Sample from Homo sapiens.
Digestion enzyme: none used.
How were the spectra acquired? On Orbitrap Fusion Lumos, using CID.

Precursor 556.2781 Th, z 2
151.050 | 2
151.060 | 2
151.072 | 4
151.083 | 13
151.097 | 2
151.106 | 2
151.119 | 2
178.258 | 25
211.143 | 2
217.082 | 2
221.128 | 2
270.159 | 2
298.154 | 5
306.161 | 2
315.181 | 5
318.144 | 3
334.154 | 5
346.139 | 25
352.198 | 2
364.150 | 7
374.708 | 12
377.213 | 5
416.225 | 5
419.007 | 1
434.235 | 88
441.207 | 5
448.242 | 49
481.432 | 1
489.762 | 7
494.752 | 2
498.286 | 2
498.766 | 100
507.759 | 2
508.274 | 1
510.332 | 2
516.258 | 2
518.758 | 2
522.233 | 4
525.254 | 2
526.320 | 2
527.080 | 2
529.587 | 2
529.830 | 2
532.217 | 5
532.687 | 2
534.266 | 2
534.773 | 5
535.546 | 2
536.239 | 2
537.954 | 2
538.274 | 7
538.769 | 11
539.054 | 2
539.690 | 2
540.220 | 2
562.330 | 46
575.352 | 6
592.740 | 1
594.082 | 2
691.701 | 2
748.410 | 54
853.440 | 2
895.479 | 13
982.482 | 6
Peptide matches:
#1 DTFWKGTTR: high
Calculated monoisotopic mass: 1110.5458 Da; Error: -3.7 ppm; Backbone bonds with an ion: 6 of 8; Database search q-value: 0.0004; Organism: Homo sapiens; Measured neutral mass: 1110.542 Da; Residues the ladder does not order: T7-R9
Marked peaks:
377.213,y(3)
434.235,y(4)
562.330,y(5)
748.410,y(6)
374.708,y(6)^2+
895.479,y(7)
448.242,y(7)^2+
498.766,y(8)^2+
217.082,b(2)
364.150,b(3)
416.225,y(4)-H2O
489.762,y(8)-H2O^2+
346.139,b(3)-H2O
532.217,b(4)-H2O
306.161,FW-CO internal
315.181,WK internal
334.154,FW internal